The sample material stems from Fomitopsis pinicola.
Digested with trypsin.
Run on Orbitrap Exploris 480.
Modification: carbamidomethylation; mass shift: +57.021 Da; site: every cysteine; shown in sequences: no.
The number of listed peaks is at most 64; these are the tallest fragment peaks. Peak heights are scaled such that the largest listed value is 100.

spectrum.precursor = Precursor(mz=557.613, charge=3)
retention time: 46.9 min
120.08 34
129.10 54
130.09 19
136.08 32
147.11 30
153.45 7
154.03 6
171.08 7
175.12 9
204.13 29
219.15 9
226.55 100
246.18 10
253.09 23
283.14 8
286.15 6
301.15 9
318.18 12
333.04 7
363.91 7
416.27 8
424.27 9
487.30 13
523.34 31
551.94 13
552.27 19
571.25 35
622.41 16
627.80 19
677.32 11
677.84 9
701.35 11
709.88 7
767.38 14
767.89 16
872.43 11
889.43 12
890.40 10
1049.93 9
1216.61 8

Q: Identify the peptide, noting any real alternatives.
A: HDNFENIRDIVNGK, probability 99%

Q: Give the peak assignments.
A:
147.11: y1
204.13: y2
318.18: y3
709.88: y12^2+
767.38: y13^2+
253.09: b2
571.25: b9^2+
627.80: b10^2+
677.32: b11^2+
129.10: y1-18
130.09: y1-17
301.15: y3-17
701.35: y12-17^2+
551.94: precursor-17^3+
120.08: immonium F
552.27: precursor-17^3+ 13C
767.89: y13^2+ 13C

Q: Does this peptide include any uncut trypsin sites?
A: Count: 1. Location: after R8.

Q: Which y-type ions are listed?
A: y1, y2, y3, y12 and y13.

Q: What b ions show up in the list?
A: b2, b9, b10 and b11.

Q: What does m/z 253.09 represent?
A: The peak at m/z 253.09 belongs to b2, i.e. the first 2 residues (HD), charge 1+.